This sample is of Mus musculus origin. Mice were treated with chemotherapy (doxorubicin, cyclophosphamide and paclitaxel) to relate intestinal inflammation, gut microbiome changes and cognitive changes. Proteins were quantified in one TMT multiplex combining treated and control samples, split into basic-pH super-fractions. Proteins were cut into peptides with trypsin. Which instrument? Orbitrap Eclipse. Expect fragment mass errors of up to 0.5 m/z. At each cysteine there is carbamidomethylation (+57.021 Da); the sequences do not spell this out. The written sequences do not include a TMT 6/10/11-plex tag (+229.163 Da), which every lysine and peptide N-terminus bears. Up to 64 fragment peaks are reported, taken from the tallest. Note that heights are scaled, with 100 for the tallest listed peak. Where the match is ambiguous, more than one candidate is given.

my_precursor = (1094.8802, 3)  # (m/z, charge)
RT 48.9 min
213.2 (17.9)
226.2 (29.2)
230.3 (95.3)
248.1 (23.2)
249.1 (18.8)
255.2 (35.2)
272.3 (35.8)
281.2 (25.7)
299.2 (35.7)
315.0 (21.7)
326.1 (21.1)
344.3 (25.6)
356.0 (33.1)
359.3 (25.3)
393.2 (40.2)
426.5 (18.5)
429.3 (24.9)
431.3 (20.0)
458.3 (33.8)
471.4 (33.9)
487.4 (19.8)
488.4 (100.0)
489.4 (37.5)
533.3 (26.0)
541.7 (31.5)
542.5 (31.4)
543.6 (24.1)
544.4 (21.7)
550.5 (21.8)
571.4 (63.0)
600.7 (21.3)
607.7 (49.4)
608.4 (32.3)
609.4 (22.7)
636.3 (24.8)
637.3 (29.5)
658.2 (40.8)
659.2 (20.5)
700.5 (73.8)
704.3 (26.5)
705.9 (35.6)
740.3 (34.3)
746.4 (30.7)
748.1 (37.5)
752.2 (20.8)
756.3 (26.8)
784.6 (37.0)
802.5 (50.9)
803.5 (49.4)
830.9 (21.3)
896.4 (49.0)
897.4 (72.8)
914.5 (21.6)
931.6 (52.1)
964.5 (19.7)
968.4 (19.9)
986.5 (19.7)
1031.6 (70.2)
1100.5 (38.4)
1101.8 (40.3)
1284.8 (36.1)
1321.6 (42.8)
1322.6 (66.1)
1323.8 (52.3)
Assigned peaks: {"488.4": "y4", "700.5": "y6", "571.4": "b3", "802.5": "b6", "896.4": "y8", "1321.6": "y12", "1100.5": "b9", "489.4": "y4 13C", "1284.8": "b11", "272.3": "y2", "458.3": "b2", "344.3": "b1", "359.3": "y3", "986.5": "b8"}
Proposed peptide: NNLSSGPSNIAQVAMFTPQAEPVPDESPR [almost certain]
Mods: only the fixed ones
Molecular formula: C138[13C]4H225N38[15N]O48S
Precursor error: -0.1 ppm
Intensity explained: 28%
Cleavages seen: 13 of 28
Precursor neutral mass: 3281.619 Da